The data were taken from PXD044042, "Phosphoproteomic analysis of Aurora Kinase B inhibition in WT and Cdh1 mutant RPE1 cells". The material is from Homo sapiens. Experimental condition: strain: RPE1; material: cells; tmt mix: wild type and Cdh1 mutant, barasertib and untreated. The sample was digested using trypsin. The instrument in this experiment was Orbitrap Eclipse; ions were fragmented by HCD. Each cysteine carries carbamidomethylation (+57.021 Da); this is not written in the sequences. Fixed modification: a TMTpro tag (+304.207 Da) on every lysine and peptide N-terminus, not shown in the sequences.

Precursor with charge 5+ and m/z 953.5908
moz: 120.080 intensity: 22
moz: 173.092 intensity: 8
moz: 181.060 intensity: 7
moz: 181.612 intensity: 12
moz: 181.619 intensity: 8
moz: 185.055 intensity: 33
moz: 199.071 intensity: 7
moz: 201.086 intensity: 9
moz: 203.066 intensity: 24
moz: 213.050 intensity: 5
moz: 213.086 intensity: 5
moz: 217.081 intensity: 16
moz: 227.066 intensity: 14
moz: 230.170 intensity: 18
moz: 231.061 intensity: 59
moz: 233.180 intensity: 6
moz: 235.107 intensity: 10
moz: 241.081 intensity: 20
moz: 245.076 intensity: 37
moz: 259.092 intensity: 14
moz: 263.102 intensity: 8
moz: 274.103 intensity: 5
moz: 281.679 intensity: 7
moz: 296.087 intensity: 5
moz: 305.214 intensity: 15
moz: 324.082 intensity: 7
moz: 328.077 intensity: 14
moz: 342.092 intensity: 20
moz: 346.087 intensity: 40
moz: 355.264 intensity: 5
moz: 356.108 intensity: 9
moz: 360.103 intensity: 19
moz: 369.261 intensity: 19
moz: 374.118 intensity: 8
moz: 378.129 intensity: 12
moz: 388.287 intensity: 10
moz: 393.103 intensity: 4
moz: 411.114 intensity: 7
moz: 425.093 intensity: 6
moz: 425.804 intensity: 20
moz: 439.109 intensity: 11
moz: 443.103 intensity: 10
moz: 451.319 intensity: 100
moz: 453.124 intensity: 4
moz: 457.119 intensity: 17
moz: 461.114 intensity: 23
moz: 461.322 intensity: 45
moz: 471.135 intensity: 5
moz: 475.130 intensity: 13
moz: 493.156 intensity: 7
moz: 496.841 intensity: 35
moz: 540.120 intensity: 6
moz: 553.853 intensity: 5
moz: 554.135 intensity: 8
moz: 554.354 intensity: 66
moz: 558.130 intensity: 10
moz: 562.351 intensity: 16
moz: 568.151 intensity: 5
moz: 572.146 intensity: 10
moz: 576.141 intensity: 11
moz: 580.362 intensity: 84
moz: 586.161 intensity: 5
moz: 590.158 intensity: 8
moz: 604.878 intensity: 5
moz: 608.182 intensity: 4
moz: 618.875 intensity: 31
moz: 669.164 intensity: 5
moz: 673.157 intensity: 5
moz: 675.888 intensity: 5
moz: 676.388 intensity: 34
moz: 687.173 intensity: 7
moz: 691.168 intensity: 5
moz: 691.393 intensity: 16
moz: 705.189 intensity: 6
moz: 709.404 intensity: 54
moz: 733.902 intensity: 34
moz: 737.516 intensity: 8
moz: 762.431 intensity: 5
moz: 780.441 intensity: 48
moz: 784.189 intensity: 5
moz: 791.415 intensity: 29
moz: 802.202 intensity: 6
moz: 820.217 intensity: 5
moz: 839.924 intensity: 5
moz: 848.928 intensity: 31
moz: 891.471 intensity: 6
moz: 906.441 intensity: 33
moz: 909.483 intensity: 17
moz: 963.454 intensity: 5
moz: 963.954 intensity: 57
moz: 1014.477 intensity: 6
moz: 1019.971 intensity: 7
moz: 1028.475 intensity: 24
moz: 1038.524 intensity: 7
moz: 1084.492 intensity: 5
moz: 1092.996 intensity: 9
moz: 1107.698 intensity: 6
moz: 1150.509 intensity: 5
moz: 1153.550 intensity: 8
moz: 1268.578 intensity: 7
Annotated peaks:
120.08: imm(F)
173.09: internal-EA-CO
201.09: internal-EA
203.07: internal-DD-CO
217.08: internal-DE-CO
227.07: internal-DE-H2O
231.06: internal-DD
235.11: internal-DF-CO
241.08: internal-EE-H2O
245.08: internal-DE
259.09: internal-EE
263.10: internal-DF
281.68: y2-H2O++
305.21: cleaved tag
342.09: internal-DED-H2O
346.09: internal-DDD
356.11: internal-DEE-H2O
360.10: internal-DED
369.26: b1++
374.12: internal-DEE
378.13: internal-DDF
425.80: b2++
451.32: y1
461.11: internal-DDDD
461.32: b3++
475.13: internal-DEDD
493.16: internal-DDDF
496.84: b4++
554.35: b5++
562.35: y2-H2O
580.36: y2
618.88: b6++
676.39: b7++
691.39: y3-H2O
709.40: y3
733.90: b8++
737.52: b1
762.43: y4-H2O
780.44: y4
791.42: b9++
839.92: b10-H2O++
848.93: b10++
891.47: y5-H2O
906.44: b11++
909.48: y5
963.95: b12++
1019.97: b13-NH3++
1028.48: b13++
1038.52: y6
1084.49: b14-NH3++
1093.00: b14++
1107.70: b5
1150.51: b15++
1153.55: y7
1268.58: y8
Potential peptides:
* KLAADEDDDDDDEEDDDEDDDDDDFDDEEAEEK (very high)
Chemical formula: C172[13C]21H282N38[15N]6O95
Precursor mass error: +1.3 ppm
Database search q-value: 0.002
Termini: one end was not made by the enzyme
Residues whose order the peaks leave open: D16-F25